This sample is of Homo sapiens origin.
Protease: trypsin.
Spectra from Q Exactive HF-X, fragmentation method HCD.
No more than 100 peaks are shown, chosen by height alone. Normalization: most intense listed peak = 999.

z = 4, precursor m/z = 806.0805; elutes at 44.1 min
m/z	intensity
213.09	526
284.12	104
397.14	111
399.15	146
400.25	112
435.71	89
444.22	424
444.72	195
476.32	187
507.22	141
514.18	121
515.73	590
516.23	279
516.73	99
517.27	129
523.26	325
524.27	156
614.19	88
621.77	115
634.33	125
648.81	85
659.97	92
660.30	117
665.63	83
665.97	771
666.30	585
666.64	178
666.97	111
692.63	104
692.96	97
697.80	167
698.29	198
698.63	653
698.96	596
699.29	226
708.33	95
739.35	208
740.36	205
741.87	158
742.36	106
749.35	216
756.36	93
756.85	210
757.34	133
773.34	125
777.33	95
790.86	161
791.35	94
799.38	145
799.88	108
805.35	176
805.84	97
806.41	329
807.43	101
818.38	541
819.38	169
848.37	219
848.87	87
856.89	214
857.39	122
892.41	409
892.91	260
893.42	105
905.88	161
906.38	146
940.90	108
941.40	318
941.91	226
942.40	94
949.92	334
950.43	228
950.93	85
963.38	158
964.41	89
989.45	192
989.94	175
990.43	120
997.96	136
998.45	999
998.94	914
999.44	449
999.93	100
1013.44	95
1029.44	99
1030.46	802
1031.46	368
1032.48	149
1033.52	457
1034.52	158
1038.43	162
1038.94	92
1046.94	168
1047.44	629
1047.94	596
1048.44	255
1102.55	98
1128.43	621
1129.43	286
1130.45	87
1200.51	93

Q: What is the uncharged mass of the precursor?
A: From (m/z − 1.00728) × 4 we get 3220.293 Da.

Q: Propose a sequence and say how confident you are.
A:
1) K[Label:2H(4)]GLNGC[Carbamidomethyl]DS[Phospho]PDPDADDSVGHS[Phospho]PESEDK[Label:2H(4)]YR[Label:13C(6)] (very high)

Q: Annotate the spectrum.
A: int(PD) = 213.09; int(PDA) = 284.12; int(DPDA) = 399.15; b4-NH3 = 400.25; y3 = 476.32; int(PDADD) = 514.18; b10-H3PO4++ = 515.73; b10-H3PO4++ 13C = 516.23; b10-H3PO4++ 13C2 = 516.73; y8++ = 517.27; b12-H3PO4++ = 621.77; b6 = 634.33; y11-H3PO4++ = 648.81; y11++ = 697.80; y18+++ = 698.63; y18+++ 13C = 698.96; y18+++ 13C2 = 699.29; y13-H3PO4++ = 741.87; y13-H3PO4++ 13C = 742.36; b7 = 749.35; y13++ = 790.86; y13++ 13C = 791.35; y14-H3PO4++ = 799.38; y14-H3PO4++ 13C = 799.88; b8-H3PO4 = 818.38; b8-H3PO4 13C = 819.38; y14++ = 848.37; y14++ 13C = 848.87; y15-H3PO4++ = 856.89; y15-H3PO4++ 13C = 857.39; y16-H3PO4++ = 892.41; y16-H3PO4++ 13C = 892.91; y16-H3PO4++ 13C2 = 893.42; y15++ = 905.88; y15++ 13C = 906.38; y16++ = 941.40; y16++ 13C = 941.91; y16++ 13C2 = 942.40; y17-H3PO4++ = 949.92; y17-H3PO4++ 13C = 950.43; y17-H3PO4++ 13C2 = 950.93; y18-H3PO4++ = 998.45; y18-H3PO4++ 13C = 998.94; y18-H3PO4++ 13C2 = 999.44; b10-H3PO4 = 1030.46; b10-H3PO4 13C = 1031.46; y8 = 1033.52; y8 13C = 1034.52; y18-H2O++ = 1038.43; y18-H2O++ 13C = 1038.94; y18++ = 1047.44; y18++ 13C = 1047.94; y18++ 13C2 = 1048.44; y9-H3PO4 = 1102.55; b10 = 1128.43; b10 13C = 1129.43; y9 = 1200.51

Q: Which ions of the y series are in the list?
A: y3, y8, y9, y11, y13, y14, y15, y16 and y18.

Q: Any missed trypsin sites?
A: Zero missed sites.

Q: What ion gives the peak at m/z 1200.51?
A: m/z 1200.51 = y9; the last 9 residues (SPESEDKYR), charge 1+.

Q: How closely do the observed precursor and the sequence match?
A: From the calculated m/z, 806.0792, an error of +1.6 ppm follows.